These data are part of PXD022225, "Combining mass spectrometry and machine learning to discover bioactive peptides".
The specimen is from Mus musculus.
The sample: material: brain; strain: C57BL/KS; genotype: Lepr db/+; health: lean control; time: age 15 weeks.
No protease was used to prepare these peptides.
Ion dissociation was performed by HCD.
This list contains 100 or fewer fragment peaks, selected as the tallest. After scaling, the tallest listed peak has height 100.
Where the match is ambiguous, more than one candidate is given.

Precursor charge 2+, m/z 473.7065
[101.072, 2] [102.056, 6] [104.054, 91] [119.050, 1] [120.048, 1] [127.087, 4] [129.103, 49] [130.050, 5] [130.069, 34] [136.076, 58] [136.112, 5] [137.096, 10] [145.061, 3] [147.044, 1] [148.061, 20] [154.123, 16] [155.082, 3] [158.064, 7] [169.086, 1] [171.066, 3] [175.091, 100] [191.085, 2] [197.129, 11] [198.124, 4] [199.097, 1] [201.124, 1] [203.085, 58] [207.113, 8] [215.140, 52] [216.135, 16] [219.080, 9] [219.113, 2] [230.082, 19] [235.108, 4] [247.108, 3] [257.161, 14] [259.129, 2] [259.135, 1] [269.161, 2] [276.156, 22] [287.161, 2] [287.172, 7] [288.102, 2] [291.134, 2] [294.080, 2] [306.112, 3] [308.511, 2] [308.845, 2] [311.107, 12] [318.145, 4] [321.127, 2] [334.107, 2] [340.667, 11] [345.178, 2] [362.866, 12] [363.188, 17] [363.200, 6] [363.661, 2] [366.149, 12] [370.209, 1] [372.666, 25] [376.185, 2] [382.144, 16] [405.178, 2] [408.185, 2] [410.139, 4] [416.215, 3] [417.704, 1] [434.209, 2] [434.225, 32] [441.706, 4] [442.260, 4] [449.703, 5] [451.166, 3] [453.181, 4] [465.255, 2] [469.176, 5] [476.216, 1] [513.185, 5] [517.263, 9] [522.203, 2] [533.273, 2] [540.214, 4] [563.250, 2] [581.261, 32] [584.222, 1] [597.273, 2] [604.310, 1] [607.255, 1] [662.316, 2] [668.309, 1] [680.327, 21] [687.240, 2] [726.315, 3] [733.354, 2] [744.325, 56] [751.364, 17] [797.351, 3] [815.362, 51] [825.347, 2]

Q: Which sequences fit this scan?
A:
1. MAYM[Oxidation]ASKE (confidence 0.99)

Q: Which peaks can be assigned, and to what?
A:
- imm E, 102.056
- imm M, 104.054
- y1-H2O+, 130.050
- imm Y, 136.076
- y1+, 148.061
- a2+, 175.091
- internal M[Oxidation]A-CO, 191.085
- internal SK-H2O, 198.124
- b2+, 203.085
- internal AY-CO, 207.113
- internal SK, 216.135
- internal M[Oxidation]A, 219.080
- internal AY, 235.108
- y2-NH3+, 259.129
- y5-CH4SO++, 259.135
- internal ASK-H2O, 269.161
- y2+, 276.156
- internal ASK, 287.172
- internal M[Oxidation]AS-H2O, 288.102
- y5++, 291.134
- internal M[Oxidation]AS, 306.112
- internal YM[Oxidation], 311.107
- y6-CH4SO++, 340.667
- y3-H2O+, 345.178
- y3+, 363.188
- y6-H2O++, 363.661
- b3+, 366.149
- y6++, 372.666
- y7-CH4SO++, 376.185
- internal AYM[Oxidation], 382.144
- y7++, 408.185
- y4-H2O+, 416.215
- internal M[Oxidation]ASK, 434.209
- y4+, 434.225
- prec-CH4SO++, 441.706
- internal AYM[Oxidation]A, 453.181
- internal YM[Oxidation]AS, 469.176
- b4+, 513.185
- y5-CH4SO+, 517.263
- y5-H2O+, 563.250
- y5+, 581.261
- b5+, 584.222
- b6-CH4SO+, 607.255
- y6-CH4SO+, 680.327
- y6-H2O+, 726.315
- y6+, 744.325
- y7-CH4SO+, 751.364
- y7-H2O+, 797.351
- y7+, 815.362

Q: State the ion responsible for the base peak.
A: m/z 175.091, ion a2+, the first 2 residues (MA), charge 1+, minus CO.

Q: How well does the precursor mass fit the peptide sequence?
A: Calculated m/z 473.7041 implies an error of +5.1 ppm.